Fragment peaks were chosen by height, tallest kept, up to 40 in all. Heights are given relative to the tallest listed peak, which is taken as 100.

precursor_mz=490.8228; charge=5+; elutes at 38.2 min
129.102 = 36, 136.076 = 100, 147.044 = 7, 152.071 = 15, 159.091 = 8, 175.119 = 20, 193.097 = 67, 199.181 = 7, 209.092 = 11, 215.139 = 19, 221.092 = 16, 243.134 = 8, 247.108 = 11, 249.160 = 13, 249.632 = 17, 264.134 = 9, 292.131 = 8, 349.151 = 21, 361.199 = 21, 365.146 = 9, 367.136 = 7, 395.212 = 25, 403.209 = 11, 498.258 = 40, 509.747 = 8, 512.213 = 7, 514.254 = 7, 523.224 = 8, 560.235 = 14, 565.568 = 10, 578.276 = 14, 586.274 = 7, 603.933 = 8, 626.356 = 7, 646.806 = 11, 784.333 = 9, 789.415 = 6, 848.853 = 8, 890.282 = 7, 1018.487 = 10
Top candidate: unassigned
Neutral mass: 2449.078 Da

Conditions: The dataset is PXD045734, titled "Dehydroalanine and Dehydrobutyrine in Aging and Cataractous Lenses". Taxon: Homo sapiens. The sample: material: lens fiber cells; extract: urea-insoluble fraction; lens region: cortex. Protease for the digest: trypsin. How were the spectra acquired? On Q Exactive, using HCD.